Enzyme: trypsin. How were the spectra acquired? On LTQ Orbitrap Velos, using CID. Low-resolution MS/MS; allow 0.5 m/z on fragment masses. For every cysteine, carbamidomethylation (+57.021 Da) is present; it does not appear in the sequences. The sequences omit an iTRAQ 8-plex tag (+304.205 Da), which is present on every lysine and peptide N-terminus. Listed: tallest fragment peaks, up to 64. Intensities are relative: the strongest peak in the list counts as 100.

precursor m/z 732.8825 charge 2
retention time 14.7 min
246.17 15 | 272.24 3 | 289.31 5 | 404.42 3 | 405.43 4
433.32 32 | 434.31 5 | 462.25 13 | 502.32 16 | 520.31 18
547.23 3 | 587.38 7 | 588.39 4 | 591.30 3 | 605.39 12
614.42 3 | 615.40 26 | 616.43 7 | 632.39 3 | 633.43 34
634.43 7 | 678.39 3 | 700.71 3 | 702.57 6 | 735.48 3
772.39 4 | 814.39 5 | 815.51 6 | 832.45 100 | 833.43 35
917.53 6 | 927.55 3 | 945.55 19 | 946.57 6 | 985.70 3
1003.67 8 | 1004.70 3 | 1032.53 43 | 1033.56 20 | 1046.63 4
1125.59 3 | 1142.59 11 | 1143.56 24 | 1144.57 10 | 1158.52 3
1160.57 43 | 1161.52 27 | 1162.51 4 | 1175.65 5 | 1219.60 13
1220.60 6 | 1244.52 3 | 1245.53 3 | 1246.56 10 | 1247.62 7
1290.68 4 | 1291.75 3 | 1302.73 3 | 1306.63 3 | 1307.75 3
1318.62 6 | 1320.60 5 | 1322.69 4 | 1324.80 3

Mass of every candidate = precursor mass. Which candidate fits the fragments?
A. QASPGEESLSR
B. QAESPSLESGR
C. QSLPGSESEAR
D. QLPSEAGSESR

C, which is QSLPGSESEAR.

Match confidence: 0.99
Peaks accounted for: 246.17 [y2], 405.43 [a1], 433.32 [b1], 434.31 [b1 isotope], 462.25 [y4], 502.32 [b2-H2O], 520.31 [b2], 591.30 [y5], 605.39 [a3], 615.40 [b3-H2O], 633.43 [b3], 634.43 [b3 isotope], 678.39 [y6], 702.57 [a4], 735.48 [y7], 814.39 [y8-H2O], 832.45 [y8], 833.43 [y8 isotope], 927.55 [y9-H2O], 945.55 [y9], 946.57 [y9 isotope], 985.70 [b7-H2O], 1003.67 [b7], 1004.70 [b7 isotope], 1032.53 [y10], 1033.56 [y10 isotope], 1219.60 [b9], 1220.60 [b9 isotope], 1290.68 [b10], 1291.75 [b10 isotope]